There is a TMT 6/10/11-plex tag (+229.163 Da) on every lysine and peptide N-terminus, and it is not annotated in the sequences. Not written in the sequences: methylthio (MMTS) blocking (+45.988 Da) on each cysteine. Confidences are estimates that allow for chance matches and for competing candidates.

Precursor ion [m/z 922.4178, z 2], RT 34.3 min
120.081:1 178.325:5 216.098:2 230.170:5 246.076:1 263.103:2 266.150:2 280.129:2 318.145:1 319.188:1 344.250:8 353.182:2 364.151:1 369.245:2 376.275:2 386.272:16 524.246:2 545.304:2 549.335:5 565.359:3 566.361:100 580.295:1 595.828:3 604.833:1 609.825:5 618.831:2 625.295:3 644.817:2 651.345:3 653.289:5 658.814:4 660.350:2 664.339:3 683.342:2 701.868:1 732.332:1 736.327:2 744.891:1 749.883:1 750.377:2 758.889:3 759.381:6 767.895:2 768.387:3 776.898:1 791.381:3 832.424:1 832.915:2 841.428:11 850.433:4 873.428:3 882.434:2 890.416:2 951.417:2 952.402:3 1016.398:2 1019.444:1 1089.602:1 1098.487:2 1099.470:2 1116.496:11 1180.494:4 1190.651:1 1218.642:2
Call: RPT[Phospho]PPASGNEM[Oxidation]TNF, 75%
Neutral mass: 1842.821 Da
Interpreted peaks: 120.081 (immonium F), 216.098 (int TN), 230.170 (whole tag), 263.103 (y2-NH3), 266.150 (int PPA), 280.129 (y2), 353.182 (int PPAS), 364.151 (y3-NH3), 386.272 (b1), 524.246 (int PPASGN), 545.304 (b9-H3PO4^2+), 566.361 (b3-H3PO4), 609.825 (b10-H3PO4^2+), 658.814 (b10^2+), 664.339 (b3), 683.342 (b11-H3PO4^2+), 732.332 (b11^2+), 873.428 (prec-H3PO4^2+), 890.416 (prec-CH4SO^2+), 1019.444 (y10-CH4SO), 1089.602 (b9-H3PO4), 1116.496 (y11-CH4SO), 1180.494 (y11), 1218.642 (b10-H3PO4)

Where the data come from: The specimen is from Mus musculus. Recorded for this sample: strain: C57BL/6J; material: quadriceps muscle; extract: TiO2 phosphopeptide enrichment (acetyl-lysine flow-through); sex: male; mixed groups: young, aged, aged + Corylin, pooled reference. The peptides result from digestion with trypsin. Acquisition was done on Orbitrap Fusion Lumos.